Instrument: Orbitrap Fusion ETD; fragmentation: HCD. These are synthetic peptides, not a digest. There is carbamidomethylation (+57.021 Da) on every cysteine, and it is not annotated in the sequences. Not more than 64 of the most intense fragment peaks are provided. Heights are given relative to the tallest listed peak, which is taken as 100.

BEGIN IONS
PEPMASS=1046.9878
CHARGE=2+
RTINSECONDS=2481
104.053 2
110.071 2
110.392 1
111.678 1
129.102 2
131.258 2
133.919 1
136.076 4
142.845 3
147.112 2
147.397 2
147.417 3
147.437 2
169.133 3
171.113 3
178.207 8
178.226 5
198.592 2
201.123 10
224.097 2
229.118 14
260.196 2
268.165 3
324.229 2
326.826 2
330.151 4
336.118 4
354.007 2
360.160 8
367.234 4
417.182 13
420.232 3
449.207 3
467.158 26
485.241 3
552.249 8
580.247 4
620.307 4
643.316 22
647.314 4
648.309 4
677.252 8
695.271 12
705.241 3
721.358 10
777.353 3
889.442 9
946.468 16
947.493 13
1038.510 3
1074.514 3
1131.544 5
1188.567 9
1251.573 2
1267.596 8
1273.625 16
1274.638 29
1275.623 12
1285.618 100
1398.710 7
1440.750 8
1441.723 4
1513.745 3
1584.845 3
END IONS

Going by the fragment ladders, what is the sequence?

With m/z 1046.9878 and charge 2+, the precursor has a neutral mass of 2091.961 Da.

From the C-terminus, the y series, with water plus one proton (19.018) as its origin:
y1 147.112: +128.094 = K
y2 260.196: +113.084 = L/I
y3 420.232: +160.036 = C(+57.02)
y5 620.307: +200.075 = a gap, perhaps A + E
y6 721.358: +101.051 = T
y8 889.442: +168.084 = a gap, perhaps A + P
y9 946.468: +57.026 = G
y(n) 1074.514: +128.046 = a gap, perhaps Q, or A + G
y(n) 1131.544: +57.030 = G
y(n) 1188.567: +57.023 = G
y(n) 1285.618: +97.051 = P
y(n) 1398.710: +113.092 = L/I
y(n) 1513.745: +115.035 = D
From the end of the y ladder to the whole peptide (MH+): 579.22 = a gap, not read here

b series | from N-terminus | start H+ (1.007):
b2 229.118: +228.111 = a gap, perhaps D + L/I, or E + V, or M + P
b3 360.160: +131.042 = M
b4 417.182: +57.022 = G
b5 580.247: +163.065 = Y
b6 695.271: +115.024 = D

From these steps alone: (228.111 Da)MGYDLPGG(128.046 Da)G(168.084 Da)T(200.075 Da)CLK. L stands for leucine or isoleucine, which have the same mass.

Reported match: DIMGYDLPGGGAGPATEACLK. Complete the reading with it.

DI weighs 228.111, for the gap of 228.111.
GA weighs 128.059, for the gap of 128.046.
PA weighs 168.090, for the gap of 168.084.
EA weighs 200.080, for the gap of 200.075.
Total: 2091.961 Da calculated, 2091.961 Da from the precursor.

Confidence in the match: 0.99
Explained peaks:
M immonium: 104.053
y1-H2O: 129.102
Y immonium: 136.076
y1: 147.112
a2: 201.123
b2: 229.118
y2: 260.196
int LPG: 268.165
int GYD: 336.118
b3: 360.160
b4: 417.182
y3: 420.232
int GYDL: 449.207
int MGYD: 467.158
a5: 552.249
b5: 580.247
y5: 620.307
y14²⁺: 643.316
b6-H2O: 677.252
b6: 695.271
y6: 721.358
y8: 889.442
y9: 946.468
y11: 1074.514
y12: 1131.544
y13: 1188.567
y14-H2O: 1267.596
y14: 1285.618
y15: 1398.710
y16: 1513.745